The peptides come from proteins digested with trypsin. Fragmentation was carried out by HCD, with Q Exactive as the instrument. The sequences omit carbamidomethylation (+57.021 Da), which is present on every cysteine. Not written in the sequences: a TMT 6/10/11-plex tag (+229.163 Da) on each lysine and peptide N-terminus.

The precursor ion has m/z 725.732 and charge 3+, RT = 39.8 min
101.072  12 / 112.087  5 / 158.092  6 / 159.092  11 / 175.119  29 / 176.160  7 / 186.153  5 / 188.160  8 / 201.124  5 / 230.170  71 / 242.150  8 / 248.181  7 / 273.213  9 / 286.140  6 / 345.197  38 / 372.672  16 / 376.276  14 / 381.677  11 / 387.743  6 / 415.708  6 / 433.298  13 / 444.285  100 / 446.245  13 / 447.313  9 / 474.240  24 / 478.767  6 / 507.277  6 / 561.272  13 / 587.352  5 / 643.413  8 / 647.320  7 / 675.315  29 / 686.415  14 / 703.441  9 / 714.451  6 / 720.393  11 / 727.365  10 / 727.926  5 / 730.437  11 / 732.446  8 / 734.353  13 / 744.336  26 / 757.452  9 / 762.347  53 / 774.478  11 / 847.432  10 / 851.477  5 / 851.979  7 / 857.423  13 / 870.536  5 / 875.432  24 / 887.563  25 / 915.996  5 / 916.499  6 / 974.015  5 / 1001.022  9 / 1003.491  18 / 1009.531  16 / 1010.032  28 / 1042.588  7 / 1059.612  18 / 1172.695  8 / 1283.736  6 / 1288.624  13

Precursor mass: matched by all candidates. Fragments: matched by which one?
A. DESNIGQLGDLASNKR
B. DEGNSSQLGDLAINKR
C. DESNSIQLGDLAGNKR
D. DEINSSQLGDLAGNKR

C
b and y ions matched in the spectrum: 8 for A, 6 for B, 18 for C and 16 for D.

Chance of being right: 0.99
What each peak is: 175.119: y1 +R, 703.441: y4 +GNK, 774.478: y5 +A, 387.743: y5++, 887.563: y6 +L, 444.285: y6++, 1059.612: y8 +GD, 1172.695: y9 +L, 851.477: y14++, 915.996: y15++ +E, 345.197: b1 +D, 474.240: b2 +E, 561.272: b3 +S, 675.315: b4 +N, 762.347: b5 +S, 875.432: b6 +I, 1003.491: b7 +Q, 1288.624: b10 +LGD, 158.092: y1-NH3, 686.415: y4-NH3, 757.452: y5-NH3, 870.536: y6-NH3, 1042.588: y8-NH3, 1283.736: y10-NH3, 744.336: b5-H2O, 857.423: b6-H2O, 446.245: a2, 647.320: a4, 734.353: a5, 847.432: a6, 201.124: int(SI), 242.150: int(IQ), 286.140: int(LGD), 101.072: immonium Q, 112.087: immonium R-NH3, 230.170: tag ion, 851.979: y14++ 13C, 916.499: y15++ 13C